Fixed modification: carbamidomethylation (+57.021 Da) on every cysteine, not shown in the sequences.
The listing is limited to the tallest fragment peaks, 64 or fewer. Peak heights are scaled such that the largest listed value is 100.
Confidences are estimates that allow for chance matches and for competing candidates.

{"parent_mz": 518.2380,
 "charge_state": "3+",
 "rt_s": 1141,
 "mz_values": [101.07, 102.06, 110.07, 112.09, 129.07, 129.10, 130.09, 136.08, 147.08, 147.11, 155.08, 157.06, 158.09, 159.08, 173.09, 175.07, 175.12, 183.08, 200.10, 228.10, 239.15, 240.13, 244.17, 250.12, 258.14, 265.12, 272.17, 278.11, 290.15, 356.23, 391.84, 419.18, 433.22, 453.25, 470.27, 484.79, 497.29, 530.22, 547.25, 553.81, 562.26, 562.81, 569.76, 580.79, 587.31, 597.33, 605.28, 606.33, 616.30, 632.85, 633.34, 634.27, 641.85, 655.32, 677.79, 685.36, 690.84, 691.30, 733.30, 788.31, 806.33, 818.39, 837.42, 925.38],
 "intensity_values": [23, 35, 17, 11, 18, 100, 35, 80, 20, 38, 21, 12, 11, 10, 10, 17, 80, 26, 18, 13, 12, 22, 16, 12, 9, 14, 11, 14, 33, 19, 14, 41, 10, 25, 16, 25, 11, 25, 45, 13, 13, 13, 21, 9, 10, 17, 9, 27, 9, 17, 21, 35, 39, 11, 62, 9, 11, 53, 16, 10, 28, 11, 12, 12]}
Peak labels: 101.07 = imm. Q; 102.06 = imm. E; 112.09 = imm. R-NH3; 136.08 = imm. Y; 158.09 = y1-NH3; 175.12 = y1; 239.15 = b2-H2O; 240.13 = b2-NH3; 265.12 = y4-H2O^2+; 290.15 = y2; 356.23 = b3; 419.18 = y3; 453.25 = b4-NH3; 470.27 = b4; 530.22 = y4-NH3; 547.25 = y4; 633.34 = b5; 634.27 = y5; 691.30 = y6; 788.31 = y7-H2O; 806.33 = y7
Top hit: KQVNYNDGSQEDR
Chance of being right: 0.99
Mods: none
Formula: C62H97N21O26
Share of listed intensity explained: 44%
Bonds covered: 10 of 12
Protein match: Chromodomain-helicase-DNA-binding protein 4 (CHD4, Q14839)
Position in protein: 1341-1353
Taxon: Homo sapiens
Measured neutral mass: 1551.692 Da
Residues the ladder does not order: K1-V3

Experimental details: organism=Homo sapiens. Experimental condition: strain: VCaP; material: prostate cancer cell line. Proteins were digested with trypsin. Precursors were fragmented using HCD; instrument: Q Exactive Plus.